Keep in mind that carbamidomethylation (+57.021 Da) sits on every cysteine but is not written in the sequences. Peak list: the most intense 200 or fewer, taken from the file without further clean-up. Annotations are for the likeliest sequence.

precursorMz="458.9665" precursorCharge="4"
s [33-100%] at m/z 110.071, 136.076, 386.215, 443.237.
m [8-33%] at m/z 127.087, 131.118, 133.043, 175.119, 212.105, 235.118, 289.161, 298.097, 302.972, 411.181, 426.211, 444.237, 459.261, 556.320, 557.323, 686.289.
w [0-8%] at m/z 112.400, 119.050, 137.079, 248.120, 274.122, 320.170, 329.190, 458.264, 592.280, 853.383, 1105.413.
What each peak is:
y1	175.119
y2	289.161
y3	386.215
y4	443.237
y5	556.320
b2	274.122
b3	411.181
b7	853.383
y4-NH3	426.211
internal-PN	212.105
internal-HP	235.118
internal-CH	298.097
immonium H	110.071
immonium C(cam)	133.043
immonium Y	136.076
immonium Y 13C	137.079
y4 13C	444.237
y5 13C	557.323
Candidates:
#1 ICHPHAHCTYLGPNR (prob. 0.99)
Mods: only the fixed ones | Calculated mass: 1831.8359 Da | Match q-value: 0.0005 | Measured neutral mass: 1831.837 Da

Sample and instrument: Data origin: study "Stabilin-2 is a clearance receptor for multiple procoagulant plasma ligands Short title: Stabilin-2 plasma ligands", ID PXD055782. The biological source of the sample is Homo sapiens. The sample: material: cultured cells incubated with human plasma; treatment: human plasma and biotin (TurboID proximity labeling); extract: streptavidin pull-down of biotinylated proteins. Digestion protease: trypsin. Measured on Q Exactive (HCD).